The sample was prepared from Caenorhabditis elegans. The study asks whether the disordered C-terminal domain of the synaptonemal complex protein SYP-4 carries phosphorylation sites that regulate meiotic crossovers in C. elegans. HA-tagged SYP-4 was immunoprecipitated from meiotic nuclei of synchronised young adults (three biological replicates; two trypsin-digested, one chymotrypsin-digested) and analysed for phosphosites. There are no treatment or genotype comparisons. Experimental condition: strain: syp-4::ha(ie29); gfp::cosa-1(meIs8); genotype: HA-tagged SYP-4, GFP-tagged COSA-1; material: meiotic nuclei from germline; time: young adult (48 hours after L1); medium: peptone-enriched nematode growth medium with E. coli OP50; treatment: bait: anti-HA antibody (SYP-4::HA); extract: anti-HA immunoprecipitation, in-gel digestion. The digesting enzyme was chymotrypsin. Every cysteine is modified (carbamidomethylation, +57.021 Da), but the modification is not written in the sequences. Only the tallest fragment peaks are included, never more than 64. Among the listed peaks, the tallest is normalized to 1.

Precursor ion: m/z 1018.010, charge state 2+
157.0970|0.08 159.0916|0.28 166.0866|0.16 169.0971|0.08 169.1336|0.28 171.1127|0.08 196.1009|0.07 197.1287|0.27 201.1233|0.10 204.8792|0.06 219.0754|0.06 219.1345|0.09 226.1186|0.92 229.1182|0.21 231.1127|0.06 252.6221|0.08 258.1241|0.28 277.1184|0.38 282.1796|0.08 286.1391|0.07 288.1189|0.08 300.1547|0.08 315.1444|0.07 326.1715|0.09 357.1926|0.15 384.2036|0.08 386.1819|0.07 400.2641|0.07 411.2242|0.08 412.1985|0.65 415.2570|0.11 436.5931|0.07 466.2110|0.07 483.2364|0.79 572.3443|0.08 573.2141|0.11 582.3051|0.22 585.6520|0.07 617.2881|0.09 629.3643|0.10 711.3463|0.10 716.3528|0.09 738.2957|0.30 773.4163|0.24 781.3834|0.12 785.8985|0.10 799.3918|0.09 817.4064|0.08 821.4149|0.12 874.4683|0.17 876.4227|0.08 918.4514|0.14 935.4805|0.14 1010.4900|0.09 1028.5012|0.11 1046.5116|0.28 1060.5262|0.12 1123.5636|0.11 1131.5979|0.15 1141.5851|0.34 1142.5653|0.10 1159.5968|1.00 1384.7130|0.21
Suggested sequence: VGETGSGKTTQIPQWAVEF
Certainty: confident
Other possibilities: -
Modified residues: none | Monoisotopic mass: 2034.0058 Da | Bonds covered: 11 of 18 | Protein: Pre-mRNA-splicing factor ATP-dependent RNA helicase ddx-15 (ddx-15, Q20875) | Position in protein: 98-116 | Species: Caenorhabditis elegans | Stretches of unproven order: V1-G2, T4-K8, P13-Q14, V17-E18
Fragment annotation: y1 +F = 166.0866, y7 = 876.4227, b2 +VG = 157.0970, b3 +E = 286.1391, b8 = 716.3528, b9 +T = 817.4064, b10 +T = 918.4514, b11 +Q = 1046.5116, b12 +I = 1159.5968, b14 +PQ = 1384.7130, b15 2+ +W = 785.8985, b16 2+ +A = 821.4149, b18 2+ +VE = 935.4805, y2-H2O = 277.1184, b9-H2O = 799.3918, b11-H2O = 1028.5012, b12-H2O = 1141.5851, b12-NH3 = 1142.5653, a12 = 1131.5979, internal GET = 288.1189, internal AVE = 300.1547, internal WAV = 357.1926, internal QWA = 386.1819, internal PQW = 412.1985, internal PQWA = 483.2364, internal PQWAV = 582.3051, internal PQWAVE = 711.3463, W immonium = 159.0916